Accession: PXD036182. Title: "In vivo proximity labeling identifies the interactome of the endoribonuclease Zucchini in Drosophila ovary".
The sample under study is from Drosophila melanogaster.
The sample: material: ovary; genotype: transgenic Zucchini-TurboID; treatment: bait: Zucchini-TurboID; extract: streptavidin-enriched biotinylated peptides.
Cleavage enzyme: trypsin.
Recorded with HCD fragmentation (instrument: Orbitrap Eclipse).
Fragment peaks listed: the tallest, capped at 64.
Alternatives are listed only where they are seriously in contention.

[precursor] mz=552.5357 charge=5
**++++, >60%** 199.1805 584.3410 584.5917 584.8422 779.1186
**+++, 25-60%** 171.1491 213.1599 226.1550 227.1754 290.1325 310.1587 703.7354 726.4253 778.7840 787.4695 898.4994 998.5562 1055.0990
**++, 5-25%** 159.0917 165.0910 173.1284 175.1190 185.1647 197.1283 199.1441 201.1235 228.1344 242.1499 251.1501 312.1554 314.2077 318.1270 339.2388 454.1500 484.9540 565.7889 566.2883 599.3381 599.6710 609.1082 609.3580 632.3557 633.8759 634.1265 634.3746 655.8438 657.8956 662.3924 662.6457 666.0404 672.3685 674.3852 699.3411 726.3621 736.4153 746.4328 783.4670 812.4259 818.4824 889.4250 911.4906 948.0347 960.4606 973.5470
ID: LLVVPKLTVC[Carbamidomethyl]ALHVTQTARERILK, 0.90
Molecular formula: C124H220N36O32S
Calculated monoisotopic mass: 2757.6415 Da
Matched intensity: 35%
Order taken from the database: A11-L12, V14-K24
Explained peaks:
199.1805 → a2
227.1754 → b2
314.2077 → LTV internal
339.2388 → PKL internal
599.3381 → y15 3+
599.6710 → y15 3+ iso1
632.3557 → y16 3+
657.8956 → y11 2+
666.0404 → y17 3+
703.7354 → y18 3+
726.4253 → y12 2+
746.4328 → y19 3+
778.7840 → y20 3+
779.1186 → y20 3+ iso1
818.4824 → y14 2+
898.4994 → y15 2+
948.0347 → y16 2+
998.5562 → y17 2+
1055.0990 → y18 2+